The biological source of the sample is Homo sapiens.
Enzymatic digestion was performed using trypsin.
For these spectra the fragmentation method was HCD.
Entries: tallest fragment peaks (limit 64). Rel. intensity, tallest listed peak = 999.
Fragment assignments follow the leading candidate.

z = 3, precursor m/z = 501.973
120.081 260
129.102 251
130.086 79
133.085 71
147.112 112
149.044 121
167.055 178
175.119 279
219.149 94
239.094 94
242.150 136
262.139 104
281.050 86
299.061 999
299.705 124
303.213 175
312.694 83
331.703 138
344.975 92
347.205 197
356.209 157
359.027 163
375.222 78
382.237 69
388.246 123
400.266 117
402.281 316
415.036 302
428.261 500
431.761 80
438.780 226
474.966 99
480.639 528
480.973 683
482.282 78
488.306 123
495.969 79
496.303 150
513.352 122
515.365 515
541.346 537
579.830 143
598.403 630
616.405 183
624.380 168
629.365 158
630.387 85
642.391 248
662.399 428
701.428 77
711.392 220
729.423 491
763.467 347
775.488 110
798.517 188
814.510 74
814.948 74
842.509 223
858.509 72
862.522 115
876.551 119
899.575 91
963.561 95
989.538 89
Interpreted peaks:
mz,ion
175.119,y1
303.213,y2
402.281,y3
515.365,y4
662.399,y5
331.703,y5^2
775.488,y6
388.246,y6^2
862.522,y7
431.761,y7^2
963.561,y8
482.282,y8^2
428.261,b4
541.346,b5
642.391,b6
729.423,b7
842.509,b8
989.538,b9
598.403,y5-CH4SO
299.705,y5-CH4SO^2
798.517,y7-CH4SO
624.380,b6-H2O
312.694,b6-H2O^2
356.209,b7-H2O^2
400.266,a4
513.352,a5
701.428,a7
814.510,a8
480.639,p-CH4SO^3
495.969,p-H2O^3
480.973,p-CH4SO^3 M+1
Putative IDs:
1. RASLLTSLM[Oxidation]LVKR	0.99
Modifications: oxidation on M9 | Calculated mass: 1502.8967 Da | Explained intensity: 58% | Cleavages seen: 9 of 12 | Source protein: Radial spoke head protein 9 homolog (RSPH9, Q9H1X1) | Residues: 25-37 | Measured neutral mass: 1502.897 Da | Order not fixed by the main ion series: R1-L4